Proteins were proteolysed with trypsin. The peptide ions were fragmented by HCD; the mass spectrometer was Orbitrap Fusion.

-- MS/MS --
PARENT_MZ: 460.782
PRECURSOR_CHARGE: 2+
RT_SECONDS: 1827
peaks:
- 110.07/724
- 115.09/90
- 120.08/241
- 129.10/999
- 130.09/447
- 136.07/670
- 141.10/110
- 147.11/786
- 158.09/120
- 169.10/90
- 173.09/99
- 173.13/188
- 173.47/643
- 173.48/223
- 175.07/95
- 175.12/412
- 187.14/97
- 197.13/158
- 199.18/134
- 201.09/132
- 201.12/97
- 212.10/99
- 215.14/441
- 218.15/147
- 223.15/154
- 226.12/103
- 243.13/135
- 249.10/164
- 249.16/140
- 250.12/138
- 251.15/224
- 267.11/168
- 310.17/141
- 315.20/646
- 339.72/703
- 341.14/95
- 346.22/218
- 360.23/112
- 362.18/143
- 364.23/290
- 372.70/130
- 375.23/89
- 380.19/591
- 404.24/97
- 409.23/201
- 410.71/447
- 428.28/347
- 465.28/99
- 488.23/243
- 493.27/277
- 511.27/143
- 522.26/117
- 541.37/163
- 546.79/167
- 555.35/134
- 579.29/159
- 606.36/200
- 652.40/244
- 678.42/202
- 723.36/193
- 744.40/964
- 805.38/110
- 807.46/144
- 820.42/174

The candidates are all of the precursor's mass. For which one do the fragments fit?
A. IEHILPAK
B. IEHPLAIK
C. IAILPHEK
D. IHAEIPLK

Best fit: A
Tally of matched b and y ions: 13 for A, 8 for B, 3 for C and 5 for D.

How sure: 0.99
Peak assignments:
  110.07 imm(H)
  129.10 y1-H2O
  130.09 y1-NH3
  147.11 y1
  201.12 y2-NH3
  215.14 a2
  218.15 y2
  243.13 b2
  315.20 y3
  339.72 y6++
  362.18 b3-H2O
  364.23 internal HIL
  380.19 b3
  404.24 y7++
  428.28 y4
  465.28 a4
  493.27 b4
  541.37 y5
  606.36 b5
  678.42 y6
  807.46 y7